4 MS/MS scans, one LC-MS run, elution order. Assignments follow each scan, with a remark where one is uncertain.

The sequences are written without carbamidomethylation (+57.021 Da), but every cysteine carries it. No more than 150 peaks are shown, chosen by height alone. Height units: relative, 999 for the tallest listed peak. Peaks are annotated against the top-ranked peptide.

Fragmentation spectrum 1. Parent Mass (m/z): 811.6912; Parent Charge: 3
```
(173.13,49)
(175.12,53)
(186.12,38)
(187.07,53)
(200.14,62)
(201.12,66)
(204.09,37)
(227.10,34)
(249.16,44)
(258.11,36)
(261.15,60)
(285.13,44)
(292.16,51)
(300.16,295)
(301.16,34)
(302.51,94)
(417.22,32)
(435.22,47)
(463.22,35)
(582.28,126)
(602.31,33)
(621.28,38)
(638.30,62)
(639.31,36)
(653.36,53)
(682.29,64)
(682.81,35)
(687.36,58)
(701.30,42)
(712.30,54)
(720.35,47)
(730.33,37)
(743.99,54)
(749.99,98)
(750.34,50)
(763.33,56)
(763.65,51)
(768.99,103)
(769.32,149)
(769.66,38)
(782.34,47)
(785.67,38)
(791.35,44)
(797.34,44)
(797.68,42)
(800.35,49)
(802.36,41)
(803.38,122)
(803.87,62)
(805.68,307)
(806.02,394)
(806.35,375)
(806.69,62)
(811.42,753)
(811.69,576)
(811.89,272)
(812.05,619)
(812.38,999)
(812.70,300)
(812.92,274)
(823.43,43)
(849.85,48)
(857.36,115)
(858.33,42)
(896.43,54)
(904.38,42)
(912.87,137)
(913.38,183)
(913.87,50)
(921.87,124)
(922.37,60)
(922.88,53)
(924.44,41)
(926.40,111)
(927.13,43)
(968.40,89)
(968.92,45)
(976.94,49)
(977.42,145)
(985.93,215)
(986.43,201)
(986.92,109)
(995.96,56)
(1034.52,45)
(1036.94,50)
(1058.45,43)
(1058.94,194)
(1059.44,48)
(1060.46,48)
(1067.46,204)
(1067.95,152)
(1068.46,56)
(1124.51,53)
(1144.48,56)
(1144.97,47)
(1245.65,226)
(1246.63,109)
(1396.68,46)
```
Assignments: y2 +NK 261.15, y5 +GYT 582.28, y14^2+ 857.36, y15^2+ +E 921.87, y16^2+ +K 985.93, y17^2+ +Y 1067.46, b2 +AD 187.07, b3 +L 300.16, b4 +Y 463.22, b6 +KE 720.35, b11^2+ 682.29, b15^2+ 926.40, y15-18^2+ 912.87, y15-17^2+ 913.38, y16-18^2+ 976.94, y16-17^2+ 977.42, y17-18^2+ 1058.45, y17-17^2+ 1058.94, b12-17^2+ 730.33, a4 435.22, prec-18^3+ 805.68, prec^3+ 811.69, int(YK) 292.16, prec-18^3+ isotope 806.02, prec-18^3+ 2nd isotope 806.35, prec-18^3+ 3rd isotope 806.69, y15^2+ isotope 922.37, y16^2+ isotope 986.43, y16^2+ 2nd isotope 986.92, y17-17^2+ isotope 1059.44
Best candidate: ADLYKEGQEYKIEMDGYTNK and a calcium ion in place of two protons (+37.947 Da), position not fixed by the fragments (confidence 0.40) / none of these (confidence 0.60)
Neutral mass: 2432.052 Da

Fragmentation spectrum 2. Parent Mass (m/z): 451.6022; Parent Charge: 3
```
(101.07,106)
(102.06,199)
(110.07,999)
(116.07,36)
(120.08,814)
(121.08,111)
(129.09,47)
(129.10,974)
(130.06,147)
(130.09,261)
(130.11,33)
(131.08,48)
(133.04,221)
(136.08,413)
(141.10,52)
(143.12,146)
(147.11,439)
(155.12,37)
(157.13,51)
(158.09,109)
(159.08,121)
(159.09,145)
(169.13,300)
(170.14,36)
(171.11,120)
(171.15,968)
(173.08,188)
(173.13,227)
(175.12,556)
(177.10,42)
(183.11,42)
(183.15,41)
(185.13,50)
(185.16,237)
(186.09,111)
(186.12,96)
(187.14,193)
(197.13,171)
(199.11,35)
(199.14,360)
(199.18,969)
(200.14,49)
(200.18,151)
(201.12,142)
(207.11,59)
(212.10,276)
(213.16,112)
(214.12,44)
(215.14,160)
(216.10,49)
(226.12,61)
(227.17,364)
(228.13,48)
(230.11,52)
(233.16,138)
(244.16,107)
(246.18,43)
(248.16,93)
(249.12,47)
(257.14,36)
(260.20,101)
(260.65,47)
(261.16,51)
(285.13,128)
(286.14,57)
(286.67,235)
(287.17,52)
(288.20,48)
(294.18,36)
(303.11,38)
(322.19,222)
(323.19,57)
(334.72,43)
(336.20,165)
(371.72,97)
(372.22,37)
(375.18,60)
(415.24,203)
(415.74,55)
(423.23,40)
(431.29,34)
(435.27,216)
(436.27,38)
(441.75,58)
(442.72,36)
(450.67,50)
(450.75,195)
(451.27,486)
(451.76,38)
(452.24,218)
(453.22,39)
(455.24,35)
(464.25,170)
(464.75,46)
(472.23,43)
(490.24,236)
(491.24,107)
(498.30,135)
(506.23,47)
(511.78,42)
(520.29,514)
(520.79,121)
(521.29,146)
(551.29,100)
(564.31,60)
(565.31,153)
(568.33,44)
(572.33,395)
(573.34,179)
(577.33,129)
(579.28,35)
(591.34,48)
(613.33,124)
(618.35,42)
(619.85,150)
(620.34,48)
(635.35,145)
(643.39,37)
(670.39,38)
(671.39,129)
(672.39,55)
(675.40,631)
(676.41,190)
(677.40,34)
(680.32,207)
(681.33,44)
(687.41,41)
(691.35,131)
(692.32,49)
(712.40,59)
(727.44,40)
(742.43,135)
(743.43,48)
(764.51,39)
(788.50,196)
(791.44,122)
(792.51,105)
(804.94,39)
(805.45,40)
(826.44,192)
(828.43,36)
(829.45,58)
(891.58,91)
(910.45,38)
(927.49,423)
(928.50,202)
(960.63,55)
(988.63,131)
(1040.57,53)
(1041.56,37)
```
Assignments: y1 +K 147.11, y2 +T 248.16, y4 +HL 498.30, y5 +D 613.33, y6 +V 712.40, y7 +N 826.44, y8 +T 927.49, y8^2+ 464.25, y9 +L 1040.57, y10^2+ +L 577.33, b2 +VV 199.14, y1-18 129.10, y1-17 130.09, y2-17^2+ 116.07, y8-17 910.45, y8-18^2+ 455.24, y9-18^2+ 511.78, y10-18^2+ 568.33, y11-17^2+ 618.35, a2 171.15, prec^3+ 451.27, immonium H 110.07, y1-18 isotope 130.11, y8^2+ isotope 464.75
Best candidate: VVLLTNVDHLTK isolated at M+1 (confidence 0.99)
Mods: none
Calculated mass: 1350.7871 Da
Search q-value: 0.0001
Protein: Replication factor C subunit 3 (A0A7M7G2T2)
Neutral mass: 1351.785 Da (M+1 peak)

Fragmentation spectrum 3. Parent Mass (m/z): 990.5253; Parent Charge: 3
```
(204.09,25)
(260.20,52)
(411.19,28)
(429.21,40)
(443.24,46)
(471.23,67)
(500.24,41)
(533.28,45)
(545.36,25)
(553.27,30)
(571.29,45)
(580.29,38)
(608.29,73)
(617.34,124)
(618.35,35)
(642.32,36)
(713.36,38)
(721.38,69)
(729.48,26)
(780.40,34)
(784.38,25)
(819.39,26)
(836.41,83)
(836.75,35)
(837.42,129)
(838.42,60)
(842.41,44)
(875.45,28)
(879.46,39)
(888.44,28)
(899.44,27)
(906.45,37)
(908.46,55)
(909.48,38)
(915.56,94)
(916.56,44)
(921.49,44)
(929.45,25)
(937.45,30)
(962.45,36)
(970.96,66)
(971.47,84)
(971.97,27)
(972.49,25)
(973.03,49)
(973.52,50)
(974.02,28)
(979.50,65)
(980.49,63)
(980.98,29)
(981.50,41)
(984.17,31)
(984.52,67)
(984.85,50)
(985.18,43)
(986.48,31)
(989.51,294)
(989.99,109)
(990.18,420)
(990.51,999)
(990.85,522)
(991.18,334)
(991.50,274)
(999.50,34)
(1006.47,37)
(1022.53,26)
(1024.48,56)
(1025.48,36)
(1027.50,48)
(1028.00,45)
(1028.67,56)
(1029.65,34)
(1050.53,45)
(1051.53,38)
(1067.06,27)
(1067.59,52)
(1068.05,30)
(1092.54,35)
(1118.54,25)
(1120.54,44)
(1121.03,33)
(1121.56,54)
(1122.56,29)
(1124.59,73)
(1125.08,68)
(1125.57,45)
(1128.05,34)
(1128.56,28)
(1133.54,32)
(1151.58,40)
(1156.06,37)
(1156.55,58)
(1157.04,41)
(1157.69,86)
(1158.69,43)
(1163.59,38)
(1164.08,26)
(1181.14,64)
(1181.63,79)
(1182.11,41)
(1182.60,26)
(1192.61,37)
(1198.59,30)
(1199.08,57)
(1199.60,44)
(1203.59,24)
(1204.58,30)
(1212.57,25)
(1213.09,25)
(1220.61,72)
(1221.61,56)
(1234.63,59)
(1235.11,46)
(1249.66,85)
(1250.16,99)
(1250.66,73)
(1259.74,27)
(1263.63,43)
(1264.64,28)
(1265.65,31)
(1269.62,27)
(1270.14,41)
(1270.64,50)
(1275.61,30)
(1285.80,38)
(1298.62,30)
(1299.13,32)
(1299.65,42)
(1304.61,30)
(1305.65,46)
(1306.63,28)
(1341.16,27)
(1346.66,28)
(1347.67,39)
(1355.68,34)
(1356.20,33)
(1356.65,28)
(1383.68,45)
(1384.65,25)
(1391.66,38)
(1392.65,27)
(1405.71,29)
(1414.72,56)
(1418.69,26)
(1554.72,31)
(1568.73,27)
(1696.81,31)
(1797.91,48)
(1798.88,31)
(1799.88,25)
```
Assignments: y2 +LK 260.20, y5 +TAL 545.36, y7 +AI 729.48, y9 +GE 915.56, y11 +EI 1157.69, y12 +K 1285.80, y18^2+ 973.03, y20^2+ +TS 1067.06, y21^2+ +D 1124.59, y22^2+ +I 1181.14, y23^2+ +H 1249.66, b4 471.23, b5 +H 608.29, b6 +I 721.38, b7 +D 836.41, b8 +T 937.45, b9 +S 1024.48, b10 +P 1121.56, b11 +V 1220.61, b12 +Y 1383.68, b14 +GN 1554.72, b15^2+ +E 842.41, b16^2+ +K 906.45, b17^2+ +E 970.96, b18^2+ +I 1027.50, b20^2+ +GE 1120.54, b21^2+ +A 1156.06, b22^2+ +I 1212.57, b24^2+ +TA 1298.62, b9-18 1006.47, b17-17^2+ 962.45, b22-18^2+ 1203.59, b25-17^2+ 1346.66, a4 443.24, a5 580.29, a11 1192.61, a12 1355.68, prec-18^3+ 984.17, prec-17^3+ 984.52, prec^3+ 990.18, int(GNEK) 429.21, b7 isotope 837.42, b7 2nd isotope 838.42, y9 isotope 916.56, b17^2+ isotope 971.47, b17^2+ 2nd isotope 971.97, y18^2+ isotope 973.52, prec-17^3+ isotope 984.85, prec-17^3+ 2nd isotope 985.18, prec^3+ isotope 990.51, prec^3+ 2nd isotope 990.85, prec^3+ 3rd isotope 991.18, b9 isotope 1025.48, b18^2+ isotope 1028.00, b10 isotope 1122.56, y21^2+ isotope 1125.08, y11 isotope 1158.69, y22^2+ isotope 1181.63, b11 isotope 1221.61, y23^2+ isotope 1250.16, y23^2+ 2nd isotope 1250.66, b24^2+ isotope 1299.13
Best candidate: IGYHHIDTSPVYGNEKEIGEAITALLK isolated at M+1 (confidence 0.99)
Mods: none
Calculated mass: 2967.5342 Da
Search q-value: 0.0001
Protein: NADP-dependent oxidoreductase domain-containing protein (A0A7M6W5M5)
Neutral mass: 2968.554 Da (M+1 peak)

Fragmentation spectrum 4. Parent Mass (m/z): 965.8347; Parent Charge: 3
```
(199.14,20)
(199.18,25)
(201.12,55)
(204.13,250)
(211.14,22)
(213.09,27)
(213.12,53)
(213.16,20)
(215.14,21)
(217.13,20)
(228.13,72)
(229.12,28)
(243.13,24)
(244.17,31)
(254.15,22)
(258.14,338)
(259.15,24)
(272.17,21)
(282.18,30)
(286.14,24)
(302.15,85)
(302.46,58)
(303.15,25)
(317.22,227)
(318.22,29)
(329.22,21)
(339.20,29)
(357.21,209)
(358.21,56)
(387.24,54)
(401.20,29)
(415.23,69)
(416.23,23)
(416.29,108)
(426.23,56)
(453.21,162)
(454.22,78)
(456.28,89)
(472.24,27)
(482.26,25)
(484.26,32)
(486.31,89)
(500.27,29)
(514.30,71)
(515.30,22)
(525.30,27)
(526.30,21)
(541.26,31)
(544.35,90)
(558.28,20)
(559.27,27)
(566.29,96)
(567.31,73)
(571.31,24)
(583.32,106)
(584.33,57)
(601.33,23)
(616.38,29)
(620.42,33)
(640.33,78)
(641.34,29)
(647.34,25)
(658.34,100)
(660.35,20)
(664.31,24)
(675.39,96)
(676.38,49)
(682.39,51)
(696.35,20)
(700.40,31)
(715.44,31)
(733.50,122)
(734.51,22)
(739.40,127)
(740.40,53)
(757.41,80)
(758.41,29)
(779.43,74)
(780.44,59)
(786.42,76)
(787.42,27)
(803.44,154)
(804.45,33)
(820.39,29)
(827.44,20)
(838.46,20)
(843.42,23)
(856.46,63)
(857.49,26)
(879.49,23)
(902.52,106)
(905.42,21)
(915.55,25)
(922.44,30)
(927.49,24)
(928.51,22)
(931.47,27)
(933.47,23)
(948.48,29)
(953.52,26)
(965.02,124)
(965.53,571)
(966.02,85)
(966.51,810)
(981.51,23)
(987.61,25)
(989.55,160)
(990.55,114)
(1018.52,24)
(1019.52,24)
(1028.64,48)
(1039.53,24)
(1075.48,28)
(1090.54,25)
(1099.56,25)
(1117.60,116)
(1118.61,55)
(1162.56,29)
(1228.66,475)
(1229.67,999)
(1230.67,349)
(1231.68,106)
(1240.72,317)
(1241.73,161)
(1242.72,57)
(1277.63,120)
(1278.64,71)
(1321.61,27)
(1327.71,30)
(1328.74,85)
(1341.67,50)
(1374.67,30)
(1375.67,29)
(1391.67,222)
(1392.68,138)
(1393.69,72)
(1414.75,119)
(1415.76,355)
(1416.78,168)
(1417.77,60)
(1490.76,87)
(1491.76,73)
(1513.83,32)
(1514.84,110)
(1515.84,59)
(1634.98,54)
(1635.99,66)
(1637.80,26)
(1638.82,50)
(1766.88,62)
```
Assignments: y2 +GK 204.13, y3 +L 317.22, y4 +V 416.29, y5 +Q 544.35, y6 +M 675.39, y7 +Q 803.44, y8 +V 902.52, y9 +S 989.55, y10 +Q 1117.60, y11 +C 1277.63, y12 +N 1391.67, y12^2+ 696.35, y13 +V 1490.76, y14 +F 1637.80, y15 +E 1766.88, y18^2+ +ASI 1019.52, b3 +SAV 258.14, b4 +V 357.21, b5 +V 456.28, b6 +D 571.31, b7 +S 658.34, b8 +V 757.41, y7-17 786.42, y12-17 1374.67, y16-18^2+ 931.47, b4-18 339.20, b7-18 640.33, b8-18 739.40, b9-18 838.46, a4 329.22, int(VVDS) 401.20, b3 isotope 259.15, y3 isotope 318.22, b4 isotope 358.21, b8-18 isotope 740.40, b8 isotope 758.41, y7-17 isotope 787.42, y7 isotope 804.45, y9 isotope 990.55, y11 isotope 1278.64, y12-17 isotope 1375.67, y12 isotope 1392.68, y12 2nd isotope 1393.69, y13 isotope 1491.76, y14 isotope 1638.82
Best candidate: SAVVVDSVVASIEFVNCQSVQMQVLGK isolated at M+2 (confidence 0.99)
Mods: only the fixed ones
Calculated mass: 2892.4725 Da
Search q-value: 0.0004
Neutral mass: 2894.482 Da (M+2 peak)

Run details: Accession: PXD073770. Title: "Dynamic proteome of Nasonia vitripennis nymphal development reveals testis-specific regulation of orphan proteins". The sample was prepared from Nasonia vitripennis. The peptides come from proteins digested with trypsin. Instrument for these spectra: Q Exactive HF.